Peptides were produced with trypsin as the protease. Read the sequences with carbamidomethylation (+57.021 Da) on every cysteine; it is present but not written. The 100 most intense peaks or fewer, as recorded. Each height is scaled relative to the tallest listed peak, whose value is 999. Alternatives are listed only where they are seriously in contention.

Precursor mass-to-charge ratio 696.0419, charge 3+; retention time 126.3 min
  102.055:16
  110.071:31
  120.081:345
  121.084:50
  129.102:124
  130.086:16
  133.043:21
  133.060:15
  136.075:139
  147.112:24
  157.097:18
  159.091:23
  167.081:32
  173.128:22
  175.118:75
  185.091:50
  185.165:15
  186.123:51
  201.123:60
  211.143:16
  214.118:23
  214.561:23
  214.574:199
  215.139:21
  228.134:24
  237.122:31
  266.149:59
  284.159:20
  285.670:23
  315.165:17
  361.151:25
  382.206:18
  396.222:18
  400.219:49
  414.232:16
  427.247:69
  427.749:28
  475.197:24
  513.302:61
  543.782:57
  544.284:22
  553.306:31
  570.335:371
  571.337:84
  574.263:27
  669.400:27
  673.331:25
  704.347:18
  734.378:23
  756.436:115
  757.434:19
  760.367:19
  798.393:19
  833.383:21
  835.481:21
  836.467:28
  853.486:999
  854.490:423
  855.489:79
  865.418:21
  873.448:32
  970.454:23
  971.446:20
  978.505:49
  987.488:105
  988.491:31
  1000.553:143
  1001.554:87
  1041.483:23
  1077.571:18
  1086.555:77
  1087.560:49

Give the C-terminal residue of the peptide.
The residue is arginine (R).

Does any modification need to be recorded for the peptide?
No, none to report.

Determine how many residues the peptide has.
The peptide has 19 residues.

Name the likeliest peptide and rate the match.
GDKVICSINVFPSVPQAVR [almost certain]

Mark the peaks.
853.49 y8, 854.49 y8 M+1, 570.34 y5, 120.08 imm F, 1000.55 y9, 756.44 y7, 987.49 b9, 1001.55 y9 M+1, 571.34 y5 M+1, 855.49 y8 M+2, 1086.56 b10, 175.12 y1, 427.25 y8++, 513.30 b5, 201.12 internal-SI, 266.15 internal-PSV-H2O, 543.78 b10++, 186.12 internal-NV-CO, 185.09 internal-PS, 121.08 imm F M+1, 400.22 b4, 1087.56 b10 M+1, 167.08 internal-PS-H2O, 873.45 b8, 553.31 y5-NH3, 988.49 b9 M+1, 427.75 y8++ M+1, 836.47 y8-NH3, 669.40 y6, 673.33 b6, 361.15 internal-ICS, 475.20 internal-CSIN, 228.13 internal-IN, 285.67 y5++, 970.45 b9-NH3, 214.12 internal-NV, 173.13 internal-SI-CO, 544.28 b10++ M+1, 835.48 y8-H2O, 133.04 imm C(cam), 284.16 internal-PSV, 757.43 y7 M+1, 760.37 b7, 157.10 internal-PS-CO, 382.21 b4-H2O, 396.22 internal-VPQA, 315.17 internal-SIN, 414.23 internal-SINV

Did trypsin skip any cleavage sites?
1 left uncut: after K3.

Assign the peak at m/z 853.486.
Assignment for m/z 853.486: y8, i.e. the last 8 residues (PSVPQAVR), charge 1+.

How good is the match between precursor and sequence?
The deviation from the calculated m/z of 696.0420 is -0.1 ppm.

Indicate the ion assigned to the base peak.
The ion at m/z 853.486 is y8, corresponding to the last 8 residues (PSVPQAVR), charge 1+.